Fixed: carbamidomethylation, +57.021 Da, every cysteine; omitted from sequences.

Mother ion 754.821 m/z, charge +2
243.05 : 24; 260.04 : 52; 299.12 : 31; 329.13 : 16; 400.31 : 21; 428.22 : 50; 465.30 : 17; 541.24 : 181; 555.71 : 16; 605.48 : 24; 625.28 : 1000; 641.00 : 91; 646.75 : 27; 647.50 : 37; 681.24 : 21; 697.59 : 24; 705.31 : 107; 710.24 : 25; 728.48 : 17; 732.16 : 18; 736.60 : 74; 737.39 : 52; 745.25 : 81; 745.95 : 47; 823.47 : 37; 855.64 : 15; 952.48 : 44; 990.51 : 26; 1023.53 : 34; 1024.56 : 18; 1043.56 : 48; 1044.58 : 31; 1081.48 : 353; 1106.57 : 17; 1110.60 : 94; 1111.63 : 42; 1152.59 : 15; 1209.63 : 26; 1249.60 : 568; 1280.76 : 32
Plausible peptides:
- VCPAPCESACVMK (prob. 90%)
Chemical formula: C60H101N17O20S4; Backbone bonds with an ion: 3 of 12; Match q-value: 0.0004; Measured neutral mass: 1507.627 Da
Labelled peaks:
| m/z | ion |
|---|---|
| 1081.48 | y(9) |
| 541.24 | y(9)++ |
| 1249.60 | y(11) |
| 625.28 | y(11)++ |
| 705.31 | y(12)++ |
| 260.04 | b(2) |
| 428.22 | b(4) |
| 243.05 | b(2)-NH3 |
| 329.13 | a(3) |
| 400.31 | a(4) |
| 745.95 | p-H2O++ |

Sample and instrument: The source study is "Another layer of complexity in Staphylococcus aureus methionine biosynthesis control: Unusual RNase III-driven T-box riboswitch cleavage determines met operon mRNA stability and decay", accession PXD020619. Organism(s): Staphylococcus aureus subsp. aureus str. Newman. Proteins were cut into peptides with trypsin. Peptide fragmentation: CID. Fragment m/z values are accurate only to about 0.5.